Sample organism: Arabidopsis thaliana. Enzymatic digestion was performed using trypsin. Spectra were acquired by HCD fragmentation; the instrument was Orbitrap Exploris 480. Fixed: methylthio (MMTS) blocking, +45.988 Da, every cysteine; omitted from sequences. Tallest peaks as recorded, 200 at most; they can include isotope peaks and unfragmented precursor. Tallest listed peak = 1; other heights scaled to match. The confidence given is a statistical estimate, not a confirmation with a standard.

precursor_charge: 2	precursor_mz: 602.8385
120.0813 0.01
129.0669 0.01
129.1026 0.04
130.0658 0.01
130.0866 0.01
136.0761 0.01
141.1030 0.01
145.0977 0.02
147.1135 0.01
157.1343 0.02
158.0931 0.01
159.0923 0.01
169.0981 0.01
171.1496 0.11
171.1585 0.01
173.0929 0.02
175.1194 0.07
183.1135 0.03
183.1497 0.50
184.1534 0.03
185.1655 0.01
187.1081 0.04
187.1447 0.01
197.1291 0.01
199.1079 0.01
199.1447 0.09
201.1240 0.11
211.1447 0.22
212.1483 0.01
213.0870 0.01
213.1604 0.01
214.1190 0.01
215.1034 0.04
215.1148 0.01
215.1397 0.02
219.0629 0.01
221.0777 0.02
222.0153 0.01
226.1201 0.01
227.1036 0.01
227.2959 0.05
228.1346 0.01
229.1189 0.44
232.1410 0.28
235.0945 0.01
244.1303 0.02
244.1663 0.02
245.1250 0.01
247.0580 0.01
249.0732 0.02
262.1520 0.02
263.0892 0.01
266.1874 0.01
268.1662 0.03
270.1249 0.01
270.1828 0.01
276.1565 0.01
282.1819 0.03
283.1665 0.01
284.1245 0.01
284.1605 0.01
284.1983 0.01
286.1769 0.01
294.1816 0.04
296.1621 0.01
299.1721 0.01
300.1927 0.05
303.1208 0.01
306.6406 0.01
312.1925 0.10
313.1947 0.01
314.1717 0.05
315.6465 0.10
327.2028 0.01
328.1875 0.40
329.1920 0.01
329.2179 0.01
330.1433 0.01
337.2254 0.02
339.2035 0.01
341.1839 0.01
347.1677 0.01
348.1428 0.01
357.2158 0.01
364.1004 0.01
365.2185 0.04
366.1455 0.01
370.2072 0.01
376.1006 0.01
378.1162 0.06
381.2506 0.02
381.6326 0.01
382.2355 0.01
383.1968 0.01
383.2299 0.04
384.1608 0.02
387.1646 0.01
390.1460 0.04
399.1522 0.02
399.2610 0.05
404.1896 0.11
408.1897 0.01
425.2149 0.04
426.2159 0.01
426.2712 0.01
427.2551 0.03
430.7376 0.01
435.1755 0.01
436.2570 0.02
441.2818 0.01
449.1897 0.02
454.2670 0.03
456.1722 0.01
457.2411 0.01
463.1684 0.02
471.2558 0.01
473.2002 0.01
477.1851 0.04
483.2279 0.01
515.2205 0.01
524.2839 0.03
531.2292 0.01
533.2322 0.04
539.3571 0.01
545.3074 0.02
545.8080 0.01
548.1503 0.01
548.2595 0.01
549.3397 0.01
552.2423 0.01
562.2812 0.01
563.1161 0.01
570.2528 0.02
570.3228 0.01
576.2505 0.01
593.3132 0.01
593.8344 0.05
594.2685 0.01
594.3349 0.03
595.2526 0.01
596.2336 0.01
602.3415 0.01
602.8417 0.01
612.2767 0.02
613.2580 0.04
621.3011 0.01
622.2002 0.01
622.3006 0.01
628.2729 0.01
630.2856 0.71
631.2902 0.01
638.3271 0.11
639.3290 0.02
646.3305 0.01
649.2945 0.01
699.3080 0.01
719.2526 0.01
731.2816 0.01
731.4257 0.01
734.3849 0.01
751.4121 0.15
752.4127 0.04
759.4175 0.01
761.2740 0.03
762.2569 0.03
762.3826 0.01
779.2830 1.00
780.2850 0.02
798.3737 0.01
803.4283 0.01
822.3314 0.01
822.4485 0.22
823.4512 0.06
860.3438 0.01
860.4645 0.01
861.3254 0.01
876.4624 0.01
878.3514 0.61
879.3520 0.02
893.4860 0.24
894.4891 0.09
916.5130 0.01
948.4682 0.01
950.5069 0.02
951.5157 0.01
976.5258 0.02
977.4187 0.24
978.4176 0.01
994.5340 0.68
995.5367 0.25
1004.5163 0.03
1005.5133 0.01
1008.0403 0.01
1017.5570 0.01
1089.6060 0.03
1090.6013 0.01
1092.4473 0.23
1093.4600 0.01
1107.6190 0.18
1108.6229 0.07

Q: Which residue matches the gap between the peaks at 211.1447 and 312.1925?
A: The step is 101.0478; threonine (T) has residue mass 101.0477 and matches it.

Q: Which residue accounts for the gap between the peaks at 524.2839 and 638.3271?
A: The residue matching the gap of 114.0432 is asparagine (N), residue mass 114.0429.

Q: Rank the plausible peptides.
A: {"PLTAALNVYSR": "near certain"}

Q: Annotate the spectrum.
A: y(9) 994.5340 | a(2) 183.1497 | y(9) iso1 995.5367 | y(8) 893.4860 | y(7) 822.4485 | b(2) 211.1447 | y(10) 1107.6190 | y(6) 751.4121 | y(5) 638.3271 | b(3) 312.1925 | y(8) iso1 894.4891 | y(1) 175.1194 | y(10) iso1 1108.6229 | y(7) iso1 823.4512 | prec-H2O++ 593.8344 | y(3) 425.2149 | y(6) iso1 752.4127 | b(3)-H2O 294.1816 | b(4) 383.2299 | b(4)-H2O 365.2185 | b(5) 454.2670 | internal LTA-H2O 268.1662 | y(4) 524.2839 | prec-H2O++ iso1 594.3349 | y(10)-H2O 1089.6060 | a(2) iso1 184.1534 | internal TAA 244.1303 | y(9)-H2O 976.5258 | y(2) 262.1520 | y(5) iso1 639.3290 | b(5)-H2O 436.2570 | y(10)-H2O++ 545.3074 | imm. Y 136.0761 | y(3)-NH3 408.1897 | a(5) 426.2712 | b(2) iso1 212.1483 | y(1)-NH3 158.0931 | b(3) iso1 313.1947 | internal TAA-H2O 226.1201 | prec++ 602.8417 | y(5)-NH3 621.3011 | y(10)-H2O iso1 1090.6013 | internal LTA 286.1769 | internal LTAA 357.2158 | y(8)-NH3 876.4624 | y(10)-H2O++ iso1 545.8080 | y(2)-NH3 245.1250 | b(6)-H2O 549.3397 | internal ALN 299.1721 | y(6)-NH3 734.3849 | y(5)-NH3 iso1 622.3006 | y(3) iso1 426.2159 | internal AALN 370.2072 | internal LNV 327.2028 | a(3) 284.1983

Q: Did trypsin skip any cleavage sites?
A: Zero missed sites.

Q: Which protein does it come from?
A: Beta-glucosidase 23 (BGLU23, Q9SR37), residues 386 to 396; number of other genes with the same peptide: 2.

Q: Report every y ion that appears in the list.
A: y1, y2, y3, y4, y5, y6, y7, y8, y9 and y10.

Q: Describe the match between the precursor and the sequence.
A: Expected m/z 602.8379; deviation +1.1 ppm.